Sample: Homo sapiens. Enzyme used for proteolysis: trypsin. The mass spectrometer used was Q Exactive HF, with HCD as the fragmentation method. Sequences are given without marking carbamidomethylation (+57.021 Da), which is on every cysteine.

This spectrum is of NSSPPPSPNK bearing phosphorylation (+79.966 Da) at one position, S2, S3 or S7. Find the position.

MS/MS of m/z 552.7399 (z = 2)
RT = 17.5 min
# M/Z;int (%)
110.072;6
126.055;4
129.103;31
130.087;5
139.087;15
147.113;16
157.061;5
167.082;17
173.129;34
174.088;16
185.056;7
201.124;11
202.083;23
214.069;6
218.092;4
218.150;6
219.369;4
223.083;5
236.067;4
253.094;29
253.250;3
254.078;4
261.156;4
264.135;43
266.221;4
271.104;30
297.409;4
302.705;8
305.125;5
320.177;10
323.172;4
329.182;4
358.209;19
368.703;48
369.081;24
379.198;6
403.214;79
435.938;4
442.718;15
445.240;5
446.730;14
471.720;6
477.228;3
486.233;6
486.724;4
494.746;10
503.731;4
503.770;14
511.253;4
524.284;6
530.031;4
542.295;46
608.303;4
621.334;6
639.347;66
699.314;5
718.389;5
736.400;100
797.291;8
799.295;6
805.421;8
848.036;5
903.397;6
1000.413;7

Answer: S3 (NSS(+79.97)PPPSPNK). Looking at b2 at 202.083 and y8 at 903.397, the match is with S3, not with S2. The ion evidence from y7++ at 368.703, y6 at 639.347 and y7 at 736.400 matches a modified S3 and not a modification on S7.

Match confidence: 99%
Explained peaks: y1-H2O 129.103, y1-NH3 130.087, y1 147.113, a2 174.088, b2-NH3 185.056, b2 202.083, y2 261.156, b3-H3PO4 271.104, y6++ 320.177, y3 358.209, y7++ 368.703, b3 369.081, PPPS internal 379.198, y8-H3PO4++ 403.214, y4 445.240, y9-H3PO4++ 446.730, y5-H2O 524.284, y5 542.295, y6-H2O 621.334, y6 639.347, y7-H2O 718.389, y7 736.400, y8-H3PO4 805.421, y8 903.397